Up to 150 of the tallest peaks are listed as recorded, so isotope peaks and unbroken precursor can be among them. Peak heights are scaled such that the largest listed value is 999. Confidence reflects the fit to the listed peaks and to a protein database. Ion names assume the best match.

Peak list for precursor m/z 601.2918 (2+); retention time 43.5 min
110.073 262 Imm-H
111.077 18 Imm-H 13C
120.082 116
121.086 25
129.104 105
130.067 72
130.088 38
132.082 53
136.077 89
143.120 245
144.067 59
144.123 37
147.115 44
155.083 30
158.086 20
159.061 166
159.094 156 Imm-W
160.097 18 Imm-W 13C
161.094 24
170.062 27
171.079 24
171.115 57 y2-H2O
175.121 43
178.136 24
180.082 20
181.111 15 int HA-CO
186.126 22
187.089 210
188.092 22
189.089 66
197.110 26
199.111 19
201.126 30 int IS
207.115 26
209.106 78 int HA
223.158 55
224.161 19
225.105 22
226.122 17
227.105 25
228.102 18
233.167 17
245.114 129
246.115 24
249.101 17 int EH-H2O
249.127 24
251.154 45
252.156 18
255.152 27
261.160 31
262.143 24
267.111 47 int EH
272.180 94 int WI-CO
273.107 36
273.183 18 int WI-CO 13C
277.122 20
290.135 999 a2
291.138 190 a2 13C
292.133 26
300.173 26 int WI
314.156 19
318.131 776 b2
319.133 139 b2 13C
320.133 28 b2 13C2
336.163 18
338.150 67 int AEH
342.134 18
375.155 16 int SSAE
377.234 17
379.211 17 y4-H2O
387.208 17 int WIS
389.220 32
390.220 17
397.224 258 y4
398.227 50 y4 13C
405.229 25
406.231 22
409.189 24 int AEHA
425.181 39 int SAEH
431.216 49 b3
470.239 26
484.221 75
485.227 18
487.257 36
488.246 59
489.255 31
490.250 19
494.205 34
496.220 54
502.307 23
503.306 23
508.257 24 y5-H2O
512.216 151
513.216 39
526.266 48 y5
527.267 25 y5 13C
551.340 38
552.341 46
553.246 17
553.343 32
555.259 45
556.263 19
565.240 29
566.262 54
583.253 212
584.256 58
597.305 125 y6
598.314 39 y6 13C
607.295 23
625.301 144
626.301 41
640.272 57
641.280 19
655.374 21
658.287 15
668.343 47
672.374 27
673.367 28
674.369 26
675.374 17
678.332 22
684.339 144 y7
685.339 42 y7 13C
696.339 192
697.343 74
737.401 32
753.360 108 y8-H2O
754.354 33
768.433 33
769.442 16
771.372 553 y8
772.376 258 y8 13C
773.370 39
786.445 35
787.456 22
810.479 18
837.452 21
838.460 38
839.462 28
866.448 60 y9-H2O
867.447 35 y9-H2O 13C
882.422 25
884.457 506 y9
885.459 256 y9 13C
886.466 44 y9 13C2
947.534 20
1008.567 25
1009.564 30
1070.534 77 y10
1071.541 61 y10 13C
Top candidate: MWISSAEHAGL
Chance of being right: 99%
Could also be: nothing close
Modifications: none | Molecular formula: C53H80N14O16S | Theoretical neutral mass: 1200.5597 Da | Intensity explained: 56% | Cleavages seen: 7 of 10 | From protein: Short/branched chain specific acyl-CoA dehydrogenase, mitochondrial (ACADSB, P45954) | Taxon: Homo sapiens | Precursor neutral mass: 1200.569 Da | Residues the ladder does not order: H8-L11

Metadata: The biological material was derived from Homo sapiens. Ions fragmented via HCD.